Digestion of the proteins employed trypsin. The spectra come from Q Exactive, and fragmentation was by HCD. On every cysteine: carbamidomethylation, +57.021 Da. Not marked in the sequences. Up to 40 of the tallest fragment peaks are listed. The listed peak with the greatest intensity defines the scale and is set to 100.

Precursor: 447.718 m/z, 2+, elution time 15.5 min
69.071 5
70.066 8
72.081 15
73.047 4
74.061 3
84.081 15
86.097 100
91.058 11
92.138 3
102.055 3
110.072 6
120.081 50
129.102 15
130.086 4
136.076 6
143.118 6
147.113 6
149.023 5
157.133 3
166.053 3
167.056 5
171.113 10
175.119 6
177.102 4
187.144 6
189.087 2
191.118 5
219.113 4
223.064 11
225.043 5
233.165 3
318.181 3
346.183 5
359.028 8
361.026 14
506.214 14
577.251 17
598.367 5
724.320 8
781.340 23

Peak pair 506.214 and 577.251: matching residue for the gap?
Here the gap is 71.037, a match for alanine (A) with its residue mass of 71.037.

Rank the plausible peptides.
{"IGFACGNR": "99%"}

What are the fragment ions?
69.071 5 n/a
70.066 8 n/a
72.081 15 n/a
73.047 4 n/a
74.061 3 n/a
84.081 15 n/a
86.097 100 L/I immonium
91.058 11 n/a
92.138 3 n/a
102.055 3 n/a
110.072 6 n/a
120.081 50 F immonium
129.102 15 n/a
130.086 4 n/a
136.076 6 n/a
143.118 6 a(2)
147.113 6 n/a
149.023 5 n/a
157.133 3 n/a
166.053 3 n/a
167.056 5 n/a
171.113 10 b(2)
175.119 6 y(1)
177.102 4 n/a
187.144 6 n/a
189.087 2 n/a
191.118 5 internal-FA-CO
219.113 4 internal-FA
223.064 11 n/a
225.043 5 n/a
233.165 3 n/a
318.181 3 b(3)
346.183 5 y(3)
359.028 8 n/a
361.026 14 n/a
506.214 14 y(4)
577.251 17 y(5)
598.367 5 n/a
724.320 8 y(6)
781.340 23 y(7)

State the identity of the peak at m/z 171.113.
m/z: 171.113 | Ion: b(2) | Description: the first 2 residues (IG), charge 1+

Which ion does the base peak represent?
The ion observed at m/z 86.097 is L/I immonium. It represents the immonium ion of leucine or isoleucine.